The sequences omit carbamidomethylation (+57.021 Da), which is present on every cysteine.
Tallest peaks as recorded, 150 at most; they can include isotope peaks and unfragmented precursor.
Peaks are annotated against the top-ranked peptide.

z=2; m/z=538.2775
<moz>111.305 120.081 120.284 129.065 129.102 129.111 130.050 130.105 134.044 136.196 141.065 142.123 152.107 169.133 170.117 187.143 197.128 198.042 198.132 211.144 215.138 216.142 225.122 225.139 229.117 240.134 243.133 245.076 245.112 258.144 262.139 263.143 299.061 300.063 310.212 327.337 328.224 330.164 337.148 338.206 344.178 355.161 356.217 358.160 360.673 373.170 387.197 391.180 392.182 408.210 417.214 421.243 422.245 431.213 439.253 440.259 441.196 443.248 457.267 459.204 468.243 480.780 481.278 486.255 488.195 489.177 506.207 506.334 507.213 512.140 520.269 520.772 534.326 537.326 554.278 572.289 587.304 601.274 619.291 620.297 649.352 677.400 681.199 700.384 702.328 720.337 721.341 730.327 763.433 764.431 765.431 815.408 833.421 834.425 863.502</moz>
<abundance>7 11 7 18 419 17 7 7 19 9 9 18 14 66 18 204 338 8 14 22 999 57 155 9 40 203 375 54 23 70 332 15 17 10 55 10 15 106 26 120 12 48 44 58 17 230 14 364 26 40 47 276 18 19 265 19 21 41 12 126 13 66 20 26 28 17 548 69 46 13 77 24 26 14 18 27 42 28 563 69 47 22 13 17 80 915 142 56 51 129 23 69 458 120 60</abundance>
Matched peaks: 134.044 -> y1, 262.139 -> y2, 391.180 -> y3, 506.207 -> y4, 619.291 -> y5, 720.337 -> y6, 360.673 -> y6++, 833.421 -> y7, 417.214 -> y7++, 243.133 -> b2, 356.217 -> b3, 457.267 -> b4, 245.112 -> y2-NH3, 373.170 -> y3-H2O, 488.195 -> y4-H2O, 489.177 -> y4-NH3, 601.274 -> y5-H2O, 702.328 -> y6-H2O, 815.408 -> y7-H2O, 408.210 -> y7-H2O++, 225.122 -> b2-H2O, 338.206 -> b3-H2O, 439.253 -> b4-H2O, 215.138 -> a2, 328.224 -> a3, 229.117 -> LD internal, 240.134 -> EK-H2O internal, 245.076 -> DE internal, 258.144 -> EK internal, 330.164 -> TLD internal, 358.160 -> LDE internal, 443.248 -> LTLD internal, 459.204 -> TLDE internal, 486.255 -> LDEK internal, 216.142 -> a2 isotope, 263.143 -> y2 isotope, 392.182 -> y3 isotope, 440.259 -> b4-H2O isotope, 507.213 -> y4 isotope, 620.297 -> y5 isotope, 721.341 -> y6 isotope, 834.425 -> y7 isotope
Possible identities: {"ELLTLDEKD": "secure"}
PTMs: none
Chemical formula: C46H78N10O19
Calculated mass: 1074.5445 Da
Precursor error: -3.7 ppm
Matched intensity: 73%
Bond coverage: 7 of 8
Protein match: Small ribosomal subunit protein uS4 (RPS9, P46781)
Location: 59-67
Residues the ladder does not order: E1-L2

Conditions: The origin of the sample is Homo sapiens. MS/MS fragmentation: HCD.